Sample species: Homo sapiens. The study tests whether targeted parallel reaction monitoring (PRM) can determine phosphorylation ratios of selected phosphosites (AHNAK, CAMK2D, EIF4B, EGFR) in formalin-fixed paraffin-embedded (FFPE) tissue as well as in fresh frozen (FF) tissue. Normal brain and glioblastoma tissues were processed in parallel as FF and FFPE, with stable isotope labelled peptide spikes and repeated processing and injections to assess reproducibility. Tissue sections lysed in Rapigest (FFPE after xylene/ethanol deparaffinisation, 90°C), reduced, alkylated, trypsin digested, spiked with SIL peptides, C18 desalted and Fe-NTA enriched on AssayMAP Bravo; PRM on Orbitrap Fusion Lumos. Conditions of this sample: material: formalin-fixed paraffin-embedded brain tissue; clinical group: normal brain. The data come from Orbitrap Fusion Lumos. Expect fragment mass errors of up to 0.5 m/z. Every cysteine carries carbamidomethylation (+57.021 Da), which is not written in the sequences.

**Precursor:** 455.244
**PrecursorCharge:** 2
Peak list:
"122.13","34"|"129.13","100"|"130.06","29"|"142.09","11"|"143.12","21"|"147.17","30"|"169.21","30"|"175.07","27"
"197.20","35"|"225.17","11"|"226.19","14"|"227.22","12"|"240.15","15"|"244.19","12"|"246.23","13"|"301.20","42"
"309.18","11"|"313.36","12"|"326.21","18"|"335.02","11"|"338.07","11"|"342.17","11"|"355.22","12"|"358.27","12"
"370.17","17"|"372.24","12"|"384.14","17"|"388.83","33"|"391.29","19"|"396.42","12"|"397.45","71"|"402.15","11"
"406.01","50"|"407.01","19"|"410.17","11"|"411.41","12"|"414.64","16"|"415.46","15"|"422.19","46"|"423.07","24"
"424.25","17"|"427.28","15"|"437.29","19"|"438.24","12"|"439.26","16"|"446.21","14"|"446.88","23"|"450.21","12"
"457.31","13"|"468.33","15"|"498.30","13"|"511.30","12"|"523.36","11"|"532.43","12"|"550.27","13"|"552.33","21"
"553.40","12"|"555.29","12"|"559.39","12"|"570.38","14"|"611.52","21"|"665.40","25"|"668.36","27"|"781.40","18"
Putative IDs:
  KLLSS(ph)PGK (likely)
  KLS(ph)EKPK (unlikely)
  KLLS(ph)SPGK (unlikely)
Taxon: Homo sapiens
Interpreted peaks (top candidate): y(1)-H2O (129.13) | prec-H3PO4²⁺ (406.01) | y(3) (301.20) | y(1) (147.17) | y(6) (668.36) | b(7)-H3PO4 (665.40) | y(7) (781.40) | y(4)-H3PO4 (370.17) | y(4) (468.33) | prec-H2O²⁺ (446.21) | y(6)-H3PO4 (570.38) | y(5)-H3PO4 (457.31) | y(5) (555.29) | b(3) (355.22) | b(5)-H3PO4 (511.30) | b(2)-NH3 (225.17)